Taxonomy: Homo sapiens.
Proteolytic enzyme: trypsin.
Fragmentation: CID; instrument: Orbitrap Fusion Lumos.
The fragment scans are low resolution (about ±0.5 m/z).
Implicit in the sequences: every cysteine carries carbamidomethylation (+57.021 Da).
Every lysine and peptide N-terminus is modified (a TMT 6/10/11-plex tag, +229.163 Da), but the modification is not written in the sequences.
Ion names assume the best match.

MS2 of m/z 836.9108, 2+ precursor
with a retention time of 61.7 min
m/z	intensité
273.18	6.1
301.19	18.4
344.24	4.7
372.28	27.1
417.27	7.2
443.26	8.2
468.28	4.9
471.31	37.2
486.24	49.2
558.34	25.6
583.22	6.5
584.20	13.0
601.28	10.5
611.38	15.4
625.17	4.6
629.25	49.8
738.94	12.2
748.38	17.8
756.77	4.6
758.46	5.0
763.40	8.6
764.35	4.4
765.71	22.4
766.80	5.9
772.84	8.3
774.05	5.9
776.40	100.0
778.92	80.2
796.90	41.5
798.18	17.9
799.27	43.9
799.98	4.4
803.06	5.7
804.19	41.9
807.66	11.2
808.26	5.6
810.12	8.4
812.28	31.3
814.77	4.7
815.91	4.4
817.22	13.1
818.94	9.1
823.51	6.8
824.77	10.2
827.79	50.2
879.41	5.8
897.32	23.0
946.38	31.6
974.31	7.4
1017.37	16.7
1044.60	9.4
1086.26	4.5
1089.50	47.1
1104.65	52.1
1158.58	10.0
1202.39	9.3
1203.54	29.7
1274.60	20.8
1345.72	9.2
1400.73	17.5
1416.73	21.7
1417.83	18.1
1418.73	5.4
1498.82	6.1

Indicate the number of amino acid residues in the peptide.
13 residues in total.

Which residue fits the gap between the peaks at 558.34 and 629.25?
Gap: 70.91 | Match: alanine (A) | Residue mass: 71.04

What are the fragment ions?
417.27 → y3
584.20 → y4
897.32 → y7
1044.60 → y8
1202.39 → y10
301.19 → b1
372.28 → b2
471.31 → b3
558.34 → b4
629.25 → b5
776.40 → b6
1089.50 → b9
1498.82 → b12
486.24 → y4-H3PO4
601.28 → y5-H3PO4
799.27 → y7-H3PO4
879.41 → y7-H2O
946.38 → y8-H3PO4
1017.37 → y9-H3PO4
1104.65 → y10-H3PO4
1203.54 → y11-H3PO4
1274.60 → y12-H3PO4
611.38 → b5-H2O
758.46 → b6-H2O
1158.58 → b10-H3PO4
1400.73 → b12-H3PO4
273.18 → a1
344.24 → a2
443.26 → a3
748.38 → a6
827.79 → precursor-H2O++

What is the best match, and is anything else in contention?
- AAVSAFPTDS(ph)LER (confidence 99%)

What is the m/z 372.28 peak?
That peak, m/z 372.28, is b2: the first 2 residues (AA), charge 1+.

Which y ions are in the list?
y3, y4, y7, y8 and y10.

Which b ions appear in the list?
b1, b2, b3, b4, b5, b6, b9 and b12.